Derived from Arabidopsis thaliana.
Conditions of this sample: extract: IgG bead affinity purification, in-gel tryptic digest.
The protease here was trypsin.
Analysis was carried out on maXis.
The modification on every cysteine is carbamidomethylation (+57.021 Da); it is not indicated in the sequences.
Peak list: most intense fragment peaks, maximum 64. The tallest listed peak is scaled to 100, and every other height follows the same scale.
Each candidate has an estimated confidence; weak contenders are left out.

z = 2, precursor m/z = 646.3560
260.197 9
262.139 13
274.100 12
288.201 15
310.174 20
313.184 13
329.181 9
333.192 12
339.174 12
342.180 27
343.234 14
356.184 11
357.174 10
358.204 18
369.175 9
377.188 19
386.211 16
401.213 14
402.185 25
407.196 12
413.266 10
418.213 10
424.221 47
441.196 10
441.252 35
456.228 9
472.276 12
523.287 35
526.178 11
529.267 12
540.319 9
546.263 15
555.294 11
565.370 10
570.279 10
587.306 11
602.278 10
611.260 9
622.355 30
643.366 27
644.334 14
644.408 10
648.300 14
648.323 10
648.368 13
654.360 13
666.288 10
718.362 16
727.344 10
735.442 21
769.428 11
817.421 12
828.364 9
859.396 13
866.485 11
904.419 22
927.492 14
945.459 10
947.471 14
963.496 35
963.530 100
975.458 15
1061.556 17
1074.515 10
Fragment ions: 963.530: y8, 424.221: y3, 441.252: int. PMIV, 523.287: y4, 622.355: y5, 735.442: y6, 310.174: y2, 654.360: int. PMIVVN, 407.196: y3-NH3, 769.428: b7, 866.485: y7, 329.181: b3, 540.319: int. PMIVV
Potential peptides:
* AEKPMIVVNYK (confidence 99%)
Modified residues: none
Precursor error: -2.4 ppm
Cleavages seen: 7 of 10
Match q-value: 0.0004
From protein: Heat shock 70 kDa protein 3 (HSP70-3, O65719)
Residues: 102-112
Precursor neutral mass: 1290.697 Da
Peptide ends: one end was not made by the enzyme
Residues the ladder does not order: A1-K3, Y10-K11